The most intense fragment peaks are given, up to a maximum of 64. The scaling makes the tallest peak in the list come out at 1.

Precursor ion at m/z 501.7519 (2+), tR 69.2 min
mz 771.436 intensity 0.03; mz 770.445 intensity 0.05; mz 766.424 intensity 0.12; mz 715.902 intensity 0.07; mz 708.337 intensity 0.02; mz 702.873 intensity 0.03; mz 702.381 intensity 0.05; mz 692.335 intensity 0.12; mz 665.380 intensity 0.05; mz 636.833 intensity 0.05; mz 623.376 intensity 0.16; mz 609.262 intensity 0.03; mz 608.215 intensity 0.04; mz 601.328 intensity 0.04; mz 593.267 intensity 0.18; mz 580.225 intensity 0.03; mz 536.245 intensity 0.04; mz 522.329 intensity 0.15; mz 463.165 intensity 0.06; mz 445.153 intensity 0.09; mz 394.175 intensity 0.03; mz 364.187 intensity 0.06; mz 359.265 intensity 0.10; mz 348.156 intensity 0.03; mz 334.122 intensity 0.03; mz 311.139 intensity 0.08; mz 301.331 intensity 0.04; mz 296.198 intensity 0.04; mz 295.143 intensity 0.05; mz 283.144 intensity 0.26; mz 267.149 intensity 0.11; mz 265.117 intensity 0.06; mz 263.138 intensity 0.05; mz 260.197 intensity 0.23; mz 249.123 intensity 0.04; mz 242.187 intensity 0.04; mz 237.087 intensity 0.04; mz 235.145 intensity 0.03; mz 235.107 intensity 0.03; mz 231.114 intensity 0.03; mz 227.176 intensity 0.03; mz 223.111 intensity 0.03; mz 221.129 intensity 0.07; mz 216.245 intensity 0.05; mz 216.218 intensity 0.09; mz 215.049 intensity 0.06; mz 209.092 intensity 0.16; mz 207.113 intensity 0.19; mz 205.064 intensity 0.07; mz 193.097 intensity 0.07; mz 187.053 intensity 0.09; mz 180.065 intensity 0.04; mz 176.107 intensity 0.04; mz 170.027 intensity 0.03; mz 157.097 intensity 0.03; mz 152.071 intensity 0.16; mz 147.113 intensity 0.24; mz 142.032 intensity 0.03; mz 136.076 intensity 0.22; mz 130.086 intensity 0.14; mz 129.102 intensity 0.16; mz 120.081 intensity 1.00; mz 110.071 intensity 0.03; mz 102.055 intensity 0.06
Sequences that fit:
* ECFTYVLK (secure)
PTMs: none; Molecular formula: C47H71N9O13S; Monoisotopic mass: 1001.4892 Da; Intensity explained: 53%; Bond coverage: 6 of 7; Protein: Xaa-Pro aminopeptidase 1 (Xpnpep1, Q6P1B1); Organism: Mus musculus; Stretches of unproven order: E1-C2
Fragment assignments:
147.113	y1
260.197	y2
359.265	y3
522.329	y4
623.376	y5
770.445	y6
129.102	y1-H2O
130.086	y1-NH3
242.187	y2-H2O
215.049	b2-H2O
463.165	b4-H2O
102.055	a1
205.064	a2
221.129	internal FT-CO
231.114	internal FT-H2O
235.145	internal YV-CO
249.123	internal FT
263.138	internal YV
265.117	internal TY
364.187	internal TYV
120.081	F immonium
136.076	Y immonium

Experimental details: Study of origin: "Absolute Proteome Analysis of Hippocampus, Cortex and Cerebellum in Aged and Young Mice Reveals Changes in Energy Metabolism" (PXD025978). Sample: Mus musculus. Sample details: strain: C57BL/10J; extract: SDS lysate, MED FASP LysC and trypsin digest. Enzymatic digestion was performed using trypsin. MS instrument: Q Exactive HF | fragmentation: HCD.